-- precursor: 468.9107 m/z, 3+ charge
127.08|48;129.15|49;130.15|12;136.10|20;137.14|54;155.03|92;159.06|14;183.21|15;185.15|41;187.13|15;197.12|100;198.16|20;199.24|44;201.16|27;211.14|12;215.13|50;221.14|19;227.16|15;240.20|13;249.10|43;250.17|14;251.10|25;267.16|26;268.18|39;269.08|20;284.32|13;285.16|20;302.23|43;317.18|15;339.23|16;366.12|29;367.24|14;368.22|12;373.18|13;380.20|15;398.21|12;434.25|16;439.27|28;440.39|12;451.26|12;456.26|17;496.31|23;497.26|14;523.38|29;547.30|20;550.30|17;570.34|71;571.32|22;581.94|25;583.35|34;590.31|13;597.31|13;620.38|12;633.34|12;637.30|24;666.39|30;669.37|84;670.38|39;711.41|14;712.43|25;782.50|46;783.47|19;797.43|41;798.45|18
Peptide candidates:
* EIVEHMVQHFK[Label:13C(6)15N(2)] - secure
Modifications: a heavy SILAC label on K11 | Molecular formula: C57[13C]6H97N15[15N]2O17S | Mass error: -0.6 ppm | Protein match: Protein argonaute-2 (AGO2, Q9UKV8) | Residues: 73-83 | Measured neutral mass: 1403.710 Da | Stretches of unproven order: E1-I2, V3-H5, V7-Q8
Ions assigned:
ion	m/z
y1-H2O	137.14
y1	155.03
a2	215.13
y2-NH3	285.16
y2	302.23
y3	439.27
y4-NH3	550.30
y9++	581.94
b5-H2O	590.31
y5	666.39
y6	797.43
y6 isotope	798.45

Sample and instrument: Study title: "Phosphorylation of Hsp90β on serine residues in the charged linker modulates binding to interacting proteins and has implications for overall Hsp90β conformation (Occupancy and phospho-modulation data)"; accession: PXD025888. The sample was prepared from Homo sapiens. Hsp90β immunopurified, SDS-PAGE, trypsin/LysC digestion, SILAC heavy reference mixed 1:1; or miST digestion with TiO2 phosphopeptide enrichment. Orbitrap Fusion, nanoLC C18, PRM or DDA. MS instrument: Orbitrap Fusion. Fragments were measured at unit resolution, so match them within 0.5 m/z.